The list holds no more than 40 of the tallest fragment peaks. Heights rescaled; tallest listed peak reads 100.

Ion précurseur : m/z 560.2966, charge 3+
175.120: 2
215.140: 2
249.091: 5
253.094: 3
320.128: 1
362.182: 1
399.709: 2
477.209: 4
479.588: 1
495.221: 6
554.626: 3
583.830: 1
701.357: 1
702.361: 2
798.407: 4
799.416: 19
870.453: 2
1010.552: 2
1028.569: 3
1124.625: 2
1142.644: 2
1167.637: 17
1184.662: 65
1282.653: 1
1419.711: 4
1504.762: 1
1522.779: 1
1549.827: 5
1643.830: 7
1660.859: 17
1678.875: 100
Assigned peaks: 175.120 [y1], 1184.662 [y11], 479.588 [y13+++], 1549.827 [y14], 495.221 [b4], 1504.762 [b14], 1167.637 [y11-NH3], 583.830 [y11-H2O++], 1282.653 [y12-NH3], 1419.711 [y13-NH3], 362.182 [b3-H2O], 477.209 [b4-H2O], 215.140 [a2], 554.626 [prec-NH3+++], 1678.875 [prec]
Best hit: EIHDPRSGRSGVVNR (confidence 60%)
Neutral mass: 1677.868 Da

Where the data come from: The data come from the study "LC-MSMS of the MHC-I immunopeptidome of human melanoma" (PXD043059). The analysed material came from Homo sapiens. Conditions of this sample: extract: MHC class I immunoprecipitated peptides. Enzyme field: none; sample not digested. What were the spectra measured on? orbitrap.